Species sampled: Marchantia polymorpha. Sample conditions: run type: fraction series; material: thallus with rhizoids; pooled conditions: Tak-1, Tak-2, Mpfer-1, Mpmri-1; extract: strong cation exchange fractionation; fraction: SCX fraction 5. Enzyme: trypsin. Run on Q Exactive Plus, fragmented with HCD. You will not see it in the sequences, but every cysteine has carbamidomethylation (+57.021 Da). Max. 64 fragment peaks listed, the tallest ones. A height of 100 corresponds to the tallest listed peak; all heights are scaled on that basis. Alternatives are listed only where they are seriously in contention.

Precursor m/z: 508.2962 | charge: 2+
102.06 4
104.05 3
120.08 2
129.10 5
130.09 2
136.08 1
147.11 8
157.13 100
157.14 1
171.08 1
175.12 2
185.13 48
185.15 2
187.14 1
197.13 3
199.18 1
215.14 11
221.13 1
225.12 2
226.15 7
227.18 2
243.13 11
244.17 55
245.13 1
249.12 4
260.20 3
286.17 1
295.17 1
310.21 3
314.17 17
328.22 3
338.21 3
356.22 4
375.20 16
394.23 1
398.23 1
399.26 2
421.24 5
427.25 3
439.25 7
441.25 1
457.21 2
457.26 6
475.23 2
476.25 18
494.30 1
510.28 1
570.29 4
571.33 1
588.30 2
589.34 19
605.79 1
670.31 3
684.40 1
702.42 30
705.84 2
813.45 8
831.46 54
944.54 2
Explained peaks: 147.11 (y(1)), 244.17 (y(2)), 375.20 (y(3)), 476.25 (y(4)), 589.34 (y(5)), 295.17 (y(5)++), 702.42 (y(6)), 831.46 (y(7)), 944.54 (y(8)), 185.13 (b(2)), 314.17 (b(3)), 427.25 (b(4)), 129.10 (y(1)-H2O), 130.09 (y(1)-NH3), 226.15 (y(2)-H2O), 571.33 (y(5)-H2O), 813.45 (y(7)-H2O), 157.13 (a(2)), 286.17 (a(3)), 399.26 (a(4)), 187.14 (LT-CO internal), 197.13 (LT-H2O internal), 199.18 (LL-CO internal), 215.14 (LT internal), 225.12 (LE-H2O internal), 227.18 (LL internal), 243.13 (LE internal), 310.21 (LLT-H2O internal), 328.22 (LLT internal), 338.21 (LEL-H2O internal), 356.22 (LEL internal), 457.26 (ELLT internal), 102.06 (Imm-E), 104.05 (Imm-M)
Suggested sequence: ALELLTMPK, secure
Modified residues: none; Chemical formula: C46H82N10O13S; Monoisotopic mass: 1014.5784 Da; Share of listed intensity explained: 89%; Bonds covered: 8 of 8; Protein: Uncharacterized protein (Mp_5g00410, A0AAF6BDF8); Location: 1082-1090; Neutral mass: 1014.578 Da